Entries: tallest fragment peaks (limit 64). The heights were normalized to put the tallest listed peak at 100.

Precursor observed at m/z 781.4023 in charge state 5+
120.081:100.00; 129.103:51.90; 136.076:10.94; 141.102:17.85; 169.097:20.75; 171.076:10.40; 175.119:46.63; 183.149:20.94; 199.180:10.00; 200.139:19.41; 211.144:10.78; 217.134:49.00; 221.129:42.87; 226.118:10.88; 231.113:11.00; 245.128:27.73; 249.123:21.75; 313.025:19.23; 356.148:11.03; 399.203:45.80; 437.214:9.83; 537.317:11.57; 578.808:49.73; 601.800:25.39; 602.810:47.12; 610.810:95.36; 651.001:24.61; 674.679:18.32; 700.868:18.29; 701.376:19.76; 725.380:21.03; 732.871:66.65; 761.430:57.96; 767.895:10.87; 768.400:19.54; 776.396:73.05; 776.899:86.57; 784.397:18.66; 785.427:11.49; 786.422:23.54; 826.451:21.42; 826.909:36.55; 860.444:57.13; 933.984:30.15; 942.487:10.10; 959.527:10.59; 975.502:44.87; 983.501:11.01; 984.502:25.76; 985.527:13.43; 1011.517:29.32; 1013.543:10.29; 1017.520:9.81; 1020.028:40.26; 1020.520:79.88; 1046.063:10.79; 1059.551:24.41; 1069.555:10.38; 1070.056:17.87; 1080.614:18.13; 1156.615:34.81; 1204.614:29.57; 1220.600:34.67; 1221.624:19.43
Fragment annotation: 175.119 [y1 +R], 437.214 [y3 +FD], 761.430 [y6 +PVK], 1220.600 [y11], 610.810 [y11++], 732.871 [y13++ +PF], 826.909 [y15++ +TS], 785.427 [b8], 776.396 [b16++], 860.444 [b18++ +PA], 933.984 [b19++ +F], 984.502 [b20++ +T], 1020.028 [b21++ +A], 1069.555 [b22++ +V], 1059.551 [y10-CH4SO], 1156.615 [y11-CH4SO], 578.808 [y11-CH4SO++], 601.800 [y11-H2O++], 700.868 [y13-CH4SO++], 226.118 [b3-NH3], 768.400 [b8-NH3], 767.895 [b16-NH3++], 975.502 [b20-H2O++], 1011.517 [b21-NH3++], 141.102 [int(PA-CO)], 169.097 [int(PA)], 217.134 [int(PF-CO)], 221.129 [int(FT-CO)], 231.113 [int(FT-H2O)], 245.128 [int(PF)], 249.123 [int(FT)], 120.081 [imm F], 701.376 [y13-CH4SO++ iso1], 776.899 [b16++ iso1], 1070.056 [b22++ iso1]
Proposed peptide: GGKPQFGLGELSAHATPAFTAVLTSPFPASGM[+15.9949]PVKFDR [90%]
Calculated mass: 3901.9825 Da; Precursor mass error: -1.9 ppm; Intensity explained: 67%; Bonds covered: 13 of 37; Organism: Homo sapiens; Measured neutral mass: 3901.975 Da; Order not shown by the fragments: G1-L8, G9-T16, P17-A18, T24-S25, P26-F27, P28-M32, P33-K35, F36-D37

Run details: The specimen is from Homo sapiens. Protease for the digest: trypsin. How were the ions fragmented? By HCD.